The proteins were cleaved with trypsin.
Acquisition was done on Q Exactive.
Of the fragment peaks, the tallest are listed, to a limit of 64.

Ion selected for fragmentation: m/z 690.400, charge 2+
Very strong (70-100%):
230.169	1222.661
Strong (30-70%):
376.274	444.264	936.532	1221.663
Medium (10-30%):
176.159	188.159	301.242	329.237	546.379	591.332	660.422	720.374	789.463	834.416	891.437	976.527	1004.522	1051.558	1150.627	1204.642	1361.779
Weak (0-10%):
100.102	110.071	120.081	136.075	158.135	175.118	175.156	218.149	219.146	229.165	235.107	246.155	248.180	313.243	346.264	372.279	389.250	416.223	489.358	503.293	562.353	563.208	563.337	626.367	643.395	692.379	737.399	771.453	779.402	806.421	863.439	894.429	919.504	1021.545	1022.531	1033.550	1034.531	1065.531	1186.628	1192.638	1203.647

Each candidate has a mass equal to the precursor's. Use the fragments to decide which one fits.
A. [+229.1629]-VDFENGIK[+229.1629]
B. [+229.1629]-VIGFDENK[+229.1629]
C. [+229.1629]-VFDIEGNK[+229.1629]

The peptide is [+229.1629]-VDFENGIK[+229.1629] (A). b and y ions matched to peaks: 14 for A, 4 for B and 6 for C.

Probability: 99%
Ions assigned:
m/z 120.081: imm(F)
m/z 230.169: whole tag
m/z 301.242: a1
m/z 329.237: b1
m/z 376.274: y1
m/z 444.264: b2
m/z 489.358: y2
m/z 546.379: y3
m/z 563.337: a3
m/z 591.332: b3
m/z 643.395: y4-NH3
m/z 660.422: y4
m/z 692.379: a4
m/z 720.374: b4
m/z 771.453: y5-H2O
m/z 789.463: y5
m/z 806.421: a5
m/z 834.416: b5
m/z 863.439: a6
m/z 891.437: b6
m/z 919.504: y6-NH3
m/z 936.532: y6
m/z 976.527: a7
m/z 1004.522: b7
m/z 1033.550: y7-H2O
m/z 1034.531: y7-NH3
m/z 1051.558: y7